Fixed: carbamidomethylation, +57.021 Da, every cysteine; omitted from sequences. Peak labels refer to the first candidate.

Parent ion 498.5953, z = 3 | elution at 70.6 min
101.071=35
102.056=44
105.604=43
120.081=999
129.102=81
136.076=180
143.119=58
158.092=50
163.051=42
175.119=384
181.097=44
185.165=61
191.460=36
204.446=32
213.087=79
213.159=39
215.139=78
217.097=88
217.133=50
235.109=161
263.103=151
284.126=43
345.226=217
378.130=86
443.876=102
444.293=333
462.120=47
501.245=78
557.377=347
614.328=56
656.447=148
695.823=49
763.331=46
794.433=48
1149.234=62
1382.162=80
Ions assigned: y1 +R 175.119; y3 +GL 345.226; y4 +V 444.293; y5 +I 557.377; y6 +V 656.447; b2 +FD 263.103; y1-NH3 158.092; a2 235.109; internal-VI-CO 185.165; internal-DP 213.087; internal-VI 213.159; internal-DFD 378.130; F immonium 120.081
Top hit: FDFDDPTVIVGLR
Match confidence: 99%
Mods: none
Intensity explained: 68%
Precursor neutral mass: 1492.764 Da

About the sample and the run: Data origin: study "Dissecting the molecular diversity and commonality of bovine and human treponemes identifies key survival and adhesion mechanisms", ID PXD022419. Sample details: material: cell pellet. Cleaved with trypsin. Note that the instrument was Q Exactive.